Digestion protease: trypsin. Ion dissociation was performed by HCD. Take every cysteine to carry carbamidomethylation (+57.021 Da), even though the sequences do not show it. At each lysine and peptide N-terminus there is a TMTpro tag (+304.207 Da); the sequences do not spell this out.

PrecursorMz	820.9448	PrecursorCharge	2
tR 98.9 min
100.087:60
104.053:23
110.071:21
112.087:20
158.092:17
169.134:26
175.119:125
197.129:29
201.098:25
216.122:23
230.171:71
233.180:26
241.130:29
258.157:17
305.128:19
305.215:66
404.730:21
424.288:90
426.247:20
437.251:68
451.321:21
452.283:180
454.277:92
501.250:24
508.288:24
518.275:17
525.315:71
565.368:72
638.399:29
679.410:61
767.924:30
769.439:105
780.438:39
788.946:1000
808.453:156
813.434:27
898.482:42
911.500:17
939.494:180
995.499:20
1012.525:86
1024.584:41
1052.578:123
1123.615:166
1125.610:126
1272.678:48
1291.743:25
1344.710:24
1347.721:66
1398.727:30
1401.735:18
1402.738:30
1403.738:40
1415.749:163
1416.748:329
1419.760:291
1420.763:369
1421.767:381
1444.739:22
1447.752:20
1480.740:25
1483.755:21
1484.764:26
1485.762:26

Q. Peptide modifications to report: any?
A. Yes, record oxidation on M10.

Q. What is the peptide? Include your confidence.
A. FLNEMIAPVM(ox)R, probability 99%

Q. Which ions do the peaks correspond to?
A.
ion	m/z
imm. M	104.053
imm. R-NH3	112.087
y1-NH3	158.092
y1	175.119
y2-CH4SO	258.157
y2-NH3	305.128
intact tag	305.215
a1	424.288
b1	452.283
y4-CH4SO	454.277
y4-NH3	501.250
y4	518.275
y5-CH4SO	525.315
b2	565.368
y6-CH4SO	638.399
b3	679.410
y7-CH4SO	769.439
prec-CH4SO 2+	788.946
b4	808.453
y8-CH4SO	898.482
a5	911.500
b5	939.494
y9-CH4SO	1012.525
a6	1024.584
b6	1052.578
b7	1123.615
y10-CH4SO	1125.610